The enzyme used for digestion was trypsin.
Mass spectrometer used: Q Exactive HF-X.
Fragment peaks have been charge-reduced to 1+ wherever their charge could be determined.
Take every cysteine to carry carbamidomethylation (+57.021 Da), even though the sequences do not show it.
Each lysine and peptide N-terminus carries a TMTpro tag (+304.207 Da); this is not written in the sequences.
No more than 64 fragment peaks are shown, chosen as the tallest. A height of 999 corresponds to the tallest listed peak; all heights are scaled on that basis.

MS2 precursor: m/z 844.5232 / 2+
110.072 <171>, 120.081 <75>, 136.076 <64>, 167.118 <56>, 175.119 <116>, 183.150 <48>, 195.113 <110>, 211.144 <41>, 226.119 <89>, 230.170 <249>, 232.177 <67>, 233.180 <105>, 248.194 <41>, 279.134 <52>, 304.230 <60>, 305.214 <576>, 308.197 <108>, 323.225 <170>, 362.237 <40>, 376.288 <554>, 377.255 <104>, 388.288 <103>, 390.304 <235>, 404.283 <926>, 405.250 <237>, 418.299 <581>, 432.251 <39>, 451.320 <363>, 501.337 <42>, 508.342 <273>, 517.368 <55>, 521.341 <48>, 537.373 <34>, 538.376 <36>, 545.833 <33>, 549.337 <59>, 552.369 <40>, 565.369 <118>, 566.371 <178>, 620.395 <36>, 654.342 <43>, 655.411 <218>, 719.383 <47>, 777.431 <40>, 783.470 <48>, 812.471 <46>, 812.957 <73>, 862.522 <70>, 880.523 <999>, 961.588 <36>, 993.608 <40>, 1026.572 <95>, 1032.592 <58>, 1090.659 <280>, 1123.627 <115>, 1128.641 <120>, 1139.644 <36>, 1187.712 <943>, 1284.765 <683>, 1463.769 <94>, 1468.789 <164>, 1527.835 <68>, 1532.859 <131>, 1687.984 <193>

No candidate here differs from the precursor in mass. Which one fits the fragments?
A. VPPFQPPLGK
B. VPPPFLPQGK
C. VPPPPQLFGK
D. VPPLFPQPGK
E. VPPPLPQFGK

Candidate E. The counts of b and y ions that match are 8 for A, 9 for B, 10 for C, 8 for D and 12 for E.

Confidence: 99%
Fragment ions:
m/z 451.32: y1
m/z 508.34: y2
m/z 655.41: y3
m/z 783.47: y4
m/z 880.52: y5
m/z 993.61: y6
m/z 1090.66: y7
m/z 545.83: y7²⁺
m/z 1187.71: y8
m/z 1284.77: y9
m/z 404.28: b1
m/z 501.34: b2
m/z 432.25: y5-NH3²⁺
m/z 376.29: a1
m/z 167.12: internal PP-CO
m/z 183.15: internal PL-CO
m/z 195.11: internal PP
m/z 211.14: internal PL
m/z 226.12: internal PQ
m/z 308.20: internal PPL
m/z 405.25: internal PPPL
m/z 120.08: F immonium
m/z 305.21: tag ion